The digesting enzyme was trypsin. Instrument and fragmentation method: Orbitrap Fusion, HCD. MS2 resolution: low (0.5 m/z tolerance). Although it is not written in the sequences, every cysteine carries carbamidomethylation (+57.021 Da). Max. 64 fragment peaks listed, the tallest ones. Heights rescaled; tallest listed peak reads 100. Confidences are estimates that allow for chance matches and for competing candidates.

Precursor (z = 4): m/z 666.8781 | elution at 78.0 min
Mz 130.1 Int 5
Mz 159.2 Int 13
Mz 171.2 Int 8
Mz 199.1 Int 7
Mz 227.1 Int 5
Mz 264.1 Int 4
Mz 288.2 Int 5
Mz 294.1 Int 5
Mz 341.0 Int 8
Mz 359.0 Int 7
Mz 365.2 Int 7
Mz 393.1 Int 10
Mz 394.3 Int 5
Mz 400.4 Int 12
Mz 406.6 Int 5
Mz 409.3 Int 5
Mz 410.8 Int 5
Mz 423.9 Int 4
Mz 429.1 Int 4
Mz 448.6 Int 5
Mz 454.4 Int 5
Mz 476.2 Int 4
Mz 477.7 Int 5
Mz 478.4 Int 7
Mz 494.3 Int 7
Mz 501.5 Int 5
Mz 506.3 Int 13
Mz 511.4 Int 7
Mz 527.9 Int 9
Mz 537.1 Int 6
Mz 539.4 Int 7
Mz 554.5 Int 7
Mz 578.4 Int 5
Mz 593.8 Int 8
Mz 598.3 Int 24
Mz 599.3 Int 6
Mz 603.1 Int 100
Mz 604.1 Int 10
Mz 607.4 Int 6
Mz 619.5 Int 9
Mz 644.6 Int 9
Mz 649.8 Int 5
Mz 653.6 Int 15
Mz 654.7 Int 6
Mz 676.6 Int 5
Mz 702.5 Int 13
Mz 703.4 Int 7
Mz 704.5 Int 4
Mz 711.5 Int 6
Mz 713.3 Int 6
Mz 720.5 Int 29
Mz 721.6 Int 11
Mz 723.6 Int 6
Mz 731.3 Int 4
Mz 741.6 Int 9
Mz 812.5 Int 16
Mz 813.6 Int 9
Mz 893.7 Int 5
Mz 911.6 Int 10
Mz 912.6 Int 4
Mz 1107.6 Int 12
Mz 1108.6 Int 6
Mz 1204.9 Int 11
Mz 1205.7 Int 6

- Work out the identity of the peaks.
  341.0 [y(3) +HGK], 171.2 [y(3) 2+], 454.4 [y(4) +L], 511.4 [y(5) +G], 598.3 [y(6) +S], 711.5 [y(7) +I], 812.5 [y(8) +T], 911.6 [y(9) +V], 1107.6 [y(11) +PV], 554.5 [y(11) 2+], 1204.9 [y(12) +P], 603.1 [y(12) 2+], 653.6 [y(13) 2+ +T], 393.1 [b(4)], 506.3 [b(5) +I], 619.5 [b(6) +L], 720.5 [b(7) +T], 409.3 [b(8) 2+ +P], 501.5 [b(10) 2+ +PS], 130.1 [y(1)-NH3], 494.3 [y(5)-NH3], 644.6 [y(13)-H2O 2+], 702.5 [b(7)-H2O], 400.4 [b(8)-H2O 2+], 527.9 [b(11)-H2O 2+], 159.2 [immonium W], 599.3 [y(6) 13C], 703.4 [b(7)-H2O 13C], 721.6 [b(7) 13C], 813.6 [y(8) 13C], 912.6 [y(9) 13C], 1108.6 [y(11) 13C], 1205.7 [y(12) 13C]

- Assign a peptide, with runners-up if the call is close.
  AALHILTPPSATWTPPVVTISGLHGK
Est. probability: 0.99

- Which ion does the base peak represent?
  m/z 603.1: y(12) 2+, the last 12 residues (PPVVTISGLHGK), charge 2+.

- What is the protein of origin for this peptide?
  LAO/AO transport system ATPase (Mchl_0342, B7KZ06), residues 221 to 246.